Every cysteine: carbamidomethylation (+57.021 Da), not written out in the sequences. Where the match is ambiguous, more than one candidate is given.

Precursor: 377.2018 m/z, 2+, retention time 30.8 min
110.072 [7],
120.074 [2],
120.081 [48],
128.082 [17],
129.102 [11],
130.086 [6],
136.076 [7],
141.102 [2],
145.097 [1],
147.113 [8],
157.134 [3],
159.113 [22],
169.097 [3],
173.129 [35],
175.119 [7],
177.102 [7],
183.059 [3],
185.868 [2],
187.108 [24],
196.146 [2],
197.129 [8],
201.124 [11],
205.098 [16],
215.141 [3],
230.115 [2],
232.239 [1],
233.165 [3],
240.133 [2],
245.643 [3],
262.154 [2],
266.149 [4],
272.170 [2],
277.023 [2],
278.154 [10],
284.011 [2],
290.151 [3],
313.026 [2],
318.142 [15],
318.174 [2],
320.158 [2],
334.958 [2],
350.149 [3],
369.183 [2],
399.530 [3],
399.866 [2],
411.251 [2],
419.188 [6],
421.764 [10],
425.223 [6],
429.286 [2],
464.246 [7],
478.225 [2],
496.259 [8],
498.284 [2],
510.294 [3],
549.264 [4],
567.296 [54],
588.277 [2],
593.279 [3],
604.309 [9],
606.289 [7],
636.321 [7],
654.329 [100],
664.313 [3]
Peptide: VSAAFMK (high, 99%)
Mods: none
Precursor error: -0.1 ppm
Bonds covered: 6 of 6
Protein match: DNA replication licensing factor MCM3 (MCM3, P25205)
Species: Homo sapiens
Order taken from the database: none
Assigned peaks: 120.081 (immonium F), 129.102 (y1-H2O+), 130.086 (y1-NH3+), 147.113 (y1+), 159.113 (a2+), 169.097 (b2-H2O+), 187.108 (b2+), 230.115 (internal-SAA), 240.133 (b3-H2O+), 278.154 (y2+), 290.151 (internal-AAF), 425.223 (y3+), 496.259 (y4+), 567.296 (y5+), 636.321 (y6-H2O+), 654.329 (y6+)

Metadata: The sample was obtained from Homo sapiens. The data were collected using HCD fragmentation.